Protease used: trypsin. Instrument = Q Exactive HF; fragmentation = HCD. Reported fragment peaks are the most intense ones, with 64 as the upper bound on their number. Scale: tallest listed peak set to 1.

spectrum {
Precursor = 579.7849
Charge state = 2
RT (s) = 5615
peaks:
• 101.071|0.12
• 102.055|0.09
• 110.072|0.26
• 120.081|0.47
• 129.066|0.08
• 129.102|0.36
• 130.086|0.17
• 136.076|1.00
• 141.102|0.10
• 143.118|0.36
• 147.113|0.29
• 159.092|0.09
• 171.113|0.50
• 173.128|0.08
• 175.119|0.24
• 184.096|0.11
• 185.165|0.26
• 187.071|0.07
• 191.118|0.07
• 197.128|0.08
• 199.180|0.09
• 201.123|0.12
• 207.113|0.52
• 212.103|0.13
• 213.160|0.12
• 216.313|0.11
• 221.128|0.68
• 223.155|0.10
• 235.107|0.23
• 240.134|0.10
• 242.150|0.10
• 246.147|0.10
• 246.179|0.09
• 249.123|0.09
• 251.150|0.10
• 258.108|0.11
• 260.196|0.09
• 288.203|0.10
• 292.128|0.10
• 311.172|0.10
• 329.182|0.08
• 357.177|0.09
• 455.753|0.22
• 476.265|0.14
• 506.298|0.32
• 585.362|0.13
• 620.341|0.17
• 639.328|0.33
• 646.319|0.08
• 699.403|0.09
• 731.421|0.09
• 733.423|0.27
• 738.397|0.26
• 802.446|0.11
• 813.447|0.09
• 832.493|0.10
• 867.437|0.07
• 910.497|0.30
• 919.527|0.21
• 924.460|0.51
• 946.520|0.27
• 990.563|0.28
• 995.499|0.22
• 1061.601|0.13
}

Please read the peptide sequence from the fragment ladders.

Charge 2+ and m/z 579.7849 put the neutral mass of the precursor at 1157.555 Da.

From a start of water plus a proton (19.018), the y ions read from the C-terminal end:
y1 175.119: +156.101 = R
y2 288.203: +113.084 = L/I
y4 476.265: +188.062 = a mass that would fit G + M, or S + T
y5 639.328: +163.063 = Y
y6 738.397: +99.069 = V
y7 867.437: +129.040 = E
y8 924.460: +57.023 = G
y9 995.499: +71.039 = A
From the final y ion to the full peptide (MH+): 163.06 = Y

b ladder, read from the N-terminal end, beginning with a proton (1.007):
b2 235.107: +234.100 = a mass that would fit A + Y, or F + S, or H + P
b3 292.128: +57.021 = G

That gives YAGEVY{188.062}LR; these steps do not settle the rest. Each L may be isoleucine.

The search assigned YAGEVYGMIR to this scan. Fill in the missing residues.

GM accounts for the 188.062 gap (calc. 188.062).
Its calculated mass is 1157.554 Da, and the precursor gives 1157.555.

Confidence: 0.99
Interpreted peaks: imm E at 102.055, imm Y at 136.076, y1 at 175.119, a2 at 207.113, b2 at 235.107, int AGE at 258.108, y2 at 288.203, b3 at 292.128, int AGEV at 357.177, y4 at 476.265, y5 at 639.328, y6 at 738.397, y7 at 867.437, y8 at 924.460, y9 at 995.499